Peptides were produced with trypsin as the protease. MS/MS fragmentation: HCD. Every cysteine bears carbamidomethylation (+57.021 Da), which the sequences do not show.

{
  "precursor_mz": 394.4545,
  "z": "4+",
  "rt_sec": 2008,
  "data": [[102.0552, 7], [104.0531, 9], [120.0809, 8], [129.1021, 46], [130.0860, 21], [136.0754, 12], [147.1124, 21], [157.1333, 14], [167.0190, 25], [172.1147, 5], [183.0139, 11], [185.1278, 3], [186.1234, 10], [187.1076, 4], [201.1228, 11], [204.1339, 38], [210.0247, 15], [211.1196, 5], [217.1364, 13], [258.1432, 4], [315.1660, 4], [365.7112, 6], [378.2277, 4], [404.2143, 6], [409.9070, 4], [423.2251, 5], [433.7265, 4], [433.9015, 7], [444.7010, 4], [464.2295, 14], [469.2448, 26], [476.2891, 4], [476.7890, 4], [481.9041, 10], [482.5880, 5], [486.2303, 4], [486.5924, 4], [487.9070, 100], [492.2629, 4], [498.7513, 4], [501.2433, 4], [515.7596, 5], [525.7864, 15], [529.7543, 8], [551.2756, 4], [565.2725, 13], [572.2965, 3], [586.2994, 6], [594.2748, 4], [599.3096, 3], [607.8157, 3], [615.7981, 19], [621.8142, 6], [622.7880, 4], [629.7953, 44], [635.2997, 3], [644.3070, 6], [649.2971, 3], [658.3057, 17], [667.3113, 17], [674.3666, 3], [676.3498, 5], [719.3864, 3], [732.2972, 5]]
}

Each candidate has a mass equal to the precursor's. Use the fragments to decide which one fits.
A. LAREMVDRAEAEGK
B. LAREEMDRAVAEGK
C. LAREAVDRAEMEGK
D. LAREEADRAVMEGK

Answer: B, LAREEMDRAVAEGK.

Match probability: 0.99
Assigned peaks: {"E immonium": 102.0552, "M immonium": 104.0531, "y_1-H2O": 129.1021, "y_1-NH3": 130.0860, "y_1": 147.1124, "a_2": 157.1333, "b_2": 185.1278, "y_2-H2O": 186.1234, "y_2-NH3": 187.1076, "y_2": 204.1339, "y_3-H2O": 315.1660, "y_7(2+)": 365.7112, "y_4": 404.2143, "y_8(2+)": 423.2251, "y_12(3+)": 464.2295, "int AREE": 486.2303, "y_13(3+)": 487.9070, "b_8(2+)": 501.2433, "b_10(2+)": 586.2994, "b_5": 599.3096, "b_11(2+)": 621.8142}